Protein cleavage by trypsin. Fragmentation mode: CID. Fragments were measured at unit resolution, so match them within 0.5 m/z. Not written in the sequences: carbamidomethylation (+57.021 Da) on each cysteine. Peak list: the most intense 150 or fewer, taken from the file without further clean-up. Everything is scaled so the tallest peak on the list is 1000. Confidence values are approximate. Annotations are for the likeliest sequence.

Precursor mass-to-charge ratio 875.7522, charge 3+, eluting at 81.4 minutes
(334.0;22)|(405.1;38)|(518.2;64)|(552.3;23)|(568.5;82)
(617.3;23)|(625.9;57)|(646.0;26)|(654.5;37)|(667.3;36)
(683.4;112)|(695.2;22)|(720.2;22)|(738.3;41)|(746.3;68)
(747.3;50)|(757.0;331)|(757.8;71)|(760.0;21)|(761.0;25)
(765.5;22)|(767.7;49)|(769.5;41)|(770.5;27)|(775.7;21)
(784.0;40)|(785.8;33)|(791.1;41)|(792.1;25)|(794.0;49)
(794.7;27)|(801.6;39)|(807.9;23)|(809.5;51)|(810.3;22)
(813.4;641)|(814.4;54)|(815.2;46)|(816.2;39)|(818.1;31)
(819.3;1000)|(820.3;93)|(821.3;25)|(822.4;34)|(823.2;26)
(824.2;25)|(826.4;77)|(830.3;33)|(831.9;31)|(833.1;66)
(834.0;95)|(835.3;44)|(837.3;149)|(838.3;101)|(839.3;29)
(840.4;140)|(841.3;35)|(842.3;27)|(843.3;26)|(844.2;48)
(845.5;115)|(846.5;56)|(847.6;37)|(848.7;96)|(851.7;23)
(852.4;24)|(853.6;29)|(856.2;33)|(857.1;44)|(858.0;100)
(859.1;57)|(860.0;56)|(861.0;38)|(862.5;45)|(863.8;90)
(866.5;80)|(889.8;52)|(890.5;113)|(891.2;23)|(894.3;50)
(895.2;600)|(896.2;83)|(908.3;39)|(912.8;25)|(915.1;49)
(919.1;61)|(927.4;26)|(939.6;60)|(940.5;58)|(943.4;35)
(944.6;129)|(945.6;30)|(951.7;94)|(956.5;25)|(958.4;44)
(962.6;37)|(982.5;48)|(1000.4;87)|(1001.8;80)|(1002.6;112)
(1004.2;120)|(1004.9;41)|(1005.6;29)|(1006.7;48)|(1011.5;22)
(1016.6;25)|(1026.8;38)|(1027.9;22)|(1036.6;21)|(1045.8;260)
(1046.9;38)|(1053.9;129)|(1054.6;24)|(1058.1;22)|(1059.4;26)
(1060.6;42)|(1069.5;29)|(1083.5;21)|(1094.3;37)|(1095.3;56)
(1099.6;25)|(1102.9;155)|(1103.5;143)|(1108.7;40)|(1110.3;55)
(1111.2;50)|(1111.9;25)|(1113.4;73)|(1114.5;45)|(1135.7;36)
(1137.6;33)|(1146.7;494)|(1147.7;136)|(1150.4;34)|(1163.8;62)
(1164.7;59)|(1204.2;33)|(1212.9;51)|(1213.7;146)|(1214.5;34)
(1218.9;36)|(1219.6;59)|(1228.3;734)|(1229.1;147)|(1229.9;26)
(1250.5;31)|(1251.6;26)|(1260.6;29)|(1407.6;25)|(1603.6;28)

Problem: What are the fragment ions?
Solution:
1135.7: y11
568.5: y11^2
683.4: y13^2 +DD
757.0: y14^2 +F
813.4: y15^2 +L
895.2: y16^2 +Y
944.6: y17^2 +V
1045.8: y19^2 +SD
1102.9: y20^2 +D
1146.7: y21^2 +S
1228.3: y22^2 +Y
738.3: b7
837.3: b8 +V
1000.4: b9 +Y
1113.4: b10 +L
1260.6: b11 +F
819.3: y22^3 or b8-18
1114.5: b10 M+1

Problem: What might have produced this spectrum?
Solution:
* AVYSDSDVYLFDDPLSALDAHVGR [0.99]

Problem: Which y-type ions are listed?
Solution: y11, y13, y14, y15, y16, y17, y19, y20, y21 and y22.

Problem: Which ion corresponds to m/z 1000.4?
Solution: The ion b9 accounts for m/z 1000.4: the first 9 residues (AVYSDSDVY), charge 1+.

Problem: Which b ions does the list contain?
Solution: b7, b8, b9, b10 and b11.